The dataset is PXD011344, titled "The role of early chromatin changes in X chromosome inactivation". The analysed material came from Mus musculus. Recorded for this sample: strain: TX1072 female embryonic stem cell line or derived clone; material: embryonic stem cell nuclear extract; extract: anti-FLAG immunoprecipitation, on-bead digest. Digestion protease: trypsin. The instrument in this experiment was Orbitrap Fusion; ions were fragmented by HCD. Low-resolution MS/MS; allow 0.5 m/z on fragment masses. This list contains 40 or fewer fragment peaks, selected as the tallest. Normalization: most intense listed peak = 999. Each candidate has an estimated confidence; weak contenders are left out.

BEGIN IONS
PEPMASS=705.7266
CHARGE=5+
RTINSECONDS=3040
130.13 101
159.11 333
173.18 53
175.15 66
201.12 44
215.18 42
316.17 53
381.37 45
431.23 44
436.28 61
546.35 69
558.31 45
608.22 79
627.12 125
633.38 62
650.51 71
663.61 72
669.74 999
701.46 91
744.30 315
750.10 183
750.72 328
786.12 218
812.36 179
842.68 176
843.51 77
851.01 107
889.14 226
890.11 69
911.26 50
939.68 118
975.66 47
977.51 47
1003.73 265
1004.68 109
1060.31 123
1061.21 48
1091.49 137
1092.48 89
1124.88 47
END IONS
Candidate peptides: {"LSENNCSLDDWEIGAGHLSSSAFNSEKNESKR": "99%"}
Cleavages seen: 16 of 31
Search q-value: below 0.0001
Protein's organism: Mus musculus
Precursor neutral mass: 3523.597 Da
Order taken from the database: L1-S2, E3-N5, C6-L8, S19-N24, S25-E26, N28-K31
Assignments:
669.74 → y19 3+
159.11 → immonium W
744.30 → y6-NH3 or y21-H2O 3+
1003.73 → y19 2+
889.14 → y24 3+
786.12 → y14 2+
750.10 → y21 3+
812.36 → y22 3+
842.68 → y15 2+
1091.49 → y9 or b10
1060.31 → y20 2+
939.68 → y17 2+
650.51 → y18 3+
175.15 → y1
633.38 → y5
173.18 → a2
911.26 → y16 2+
977.51 → y8
1124.88 → y21 2+
558.31 → b5
381.37 → y6 2+
201.12 → b2